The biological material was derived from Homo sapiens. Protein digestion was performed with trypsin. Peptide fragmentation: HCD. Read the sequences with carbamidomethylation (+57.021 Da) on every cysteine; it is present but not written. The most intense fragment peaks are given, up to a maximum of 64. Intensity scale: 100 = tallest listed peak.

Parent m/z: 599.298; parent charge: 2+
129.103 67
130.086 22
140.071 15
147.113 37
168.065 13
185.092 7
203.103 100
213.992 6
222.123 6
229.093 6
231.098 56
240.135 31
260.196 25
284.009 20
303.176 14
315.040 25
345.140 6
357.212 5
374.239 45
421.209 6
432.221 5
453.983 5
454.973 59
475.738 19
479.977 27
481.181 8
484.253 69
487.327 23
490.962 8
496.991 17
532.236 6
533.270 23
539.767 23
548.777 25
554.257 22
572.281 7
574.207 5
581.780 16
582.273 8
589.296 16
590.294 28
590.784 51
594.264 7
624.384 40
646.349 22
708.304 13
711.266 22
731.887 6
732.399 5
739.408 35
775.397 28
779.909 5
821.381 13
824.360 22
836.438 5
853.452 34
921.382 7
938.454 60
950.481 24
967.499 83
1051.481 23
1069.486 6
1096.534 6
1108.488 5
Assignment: TENNDHINLK
P(correct): 0.75
Lower-ranked matches: TENNN[+0.9840]HINLK (prob. 0.10)
Different peptides fit this precursor.
Neutral mass: 1196.581 Da
Labelled peaks, taking the likeliest candidate: 129.103 [y1-H2O], 130.086 [y1-NH3], 147.113 [y1], 203.103 [a2], 229.093 [internal-NN], 231.098 [b2], 260.196 [y2], 345.140 [b3], 357.212 [y3-NH3], 374.239 [y3], 475.738 [y8-NH3++], 481.181 [internal-NNDH], 484.253 [y8++], 487.327 [y4], 539.767 [y9-H2O++], 548.777 [y9++], 574.207 [b5], 590.294 [precursor-H2O++], 590.784 [precursor-NH3++], 624.384 [y5], 711.266 [b6], 739.408 [y6], 824.360 [b7], 836.438 [y7-NH3], 853.452 [y7], 921.382 [b8-NH3], 950.481 [y8-NH3], 967.499 [y8], 1051.481 [b9], 1096.534 [y9]